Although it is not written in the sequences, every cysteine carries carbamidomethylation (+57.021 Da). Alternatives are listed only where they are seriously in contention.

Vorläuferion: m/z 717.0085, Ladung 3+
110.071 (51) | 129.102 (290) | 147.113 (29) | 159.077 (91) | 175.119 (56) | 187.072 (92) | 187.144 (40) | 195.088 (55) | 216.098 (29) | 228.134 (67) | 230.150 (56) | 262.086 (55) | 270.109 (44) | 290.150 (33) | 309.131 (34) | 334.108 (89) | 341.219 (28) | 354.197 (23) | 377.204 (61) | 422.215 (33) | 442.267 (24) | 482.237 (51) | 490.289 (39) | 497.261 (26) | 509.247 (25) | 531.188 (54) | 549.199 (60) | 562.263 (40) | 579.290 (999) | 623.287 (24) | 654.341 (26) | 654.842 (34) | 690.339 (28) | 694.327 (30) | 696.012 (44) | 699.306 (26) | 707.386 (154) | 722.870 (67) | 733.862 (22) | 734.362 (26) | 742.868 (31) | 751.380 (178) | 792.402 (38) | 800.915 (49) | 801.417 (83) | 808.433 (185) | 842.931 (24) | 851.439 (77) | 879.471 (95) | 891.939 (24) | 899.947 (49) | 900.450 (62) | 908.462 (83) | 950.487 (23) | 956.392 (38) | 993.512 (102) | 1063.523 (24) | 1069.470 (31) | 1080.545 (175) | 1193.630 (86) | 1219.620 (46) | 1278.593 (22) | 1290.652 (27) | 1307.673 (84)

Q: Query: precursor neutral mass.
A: Take the m/z, subtract 1.00728, multiply what remains by 3, and you get 2148.004 Da.

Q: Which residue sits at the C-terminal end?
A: Arginine (R)

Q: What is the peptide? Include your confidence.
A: DAM[Oxidation]NTVGHNLSNATKPGYSR
Reliability: 99%
Alternatives: -

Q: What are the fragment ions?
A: 110.071 -> immonium H; 159.077 -> a2; 175.119 -> y1; 187.072 -> b2; 195.088 -> int(GH); 216.098 -> int(NT); 228.134 -> int(NL); 230.150 -> int(TK); 262.086 -> int(M[Oxidation]N); 270.109 -> b3-CH4SO; 290.150 -> y5²⁺; 309.131 -> int(GHN); 334.108 -> b3; 354.197 -> y6²⁺; 422.215 -> int(GHNL); 482.237 -> y4; 497.261 -> y9²⁺; 531.188 -> b5-H2O; 549.199 -> b5; 562.263 -> y5-NH3; 579.290 -> y5; 654.341 -> y12²⁺; 654.842 -> y12²⁺ 13C; 707.386 -> y6; 722.870 -> y13²⁺; 742.868 -> y14-NH3²⁺; 751.380 -> y14²⁺; 792.402 -> y15-NH3²⁺; 800.915 -> y15²⁺; 801.417 -> y15²⁺ 13C; 808.433 -> y7; 842.931 -> y16-NH3²⁺; 851.439 -> y16²⁺; 879.471 -> y8; 899.947 -> y17-NH3²⁺; 900.450 -> y17-NH3²⁺ 13C; 908.462 -> y17²⁺; 956.392 -> b9; 993.512 -> y9; 1063.523 -> y10-NH3; 1069.470 -> b10; 1080.545 -> y10; 1193.630 -> y11; 1290.652 -> y12-NH3; 1307.673 -> y12

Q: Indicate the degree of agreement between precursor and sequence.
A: m/z calculated: 717.0079. Resulting error: +0.9 ppm.

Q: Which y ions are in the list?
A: y1, y4, y5, y6, y7, y8, y9, y10, y11, y12, y13, y14, y15, y16 and y17.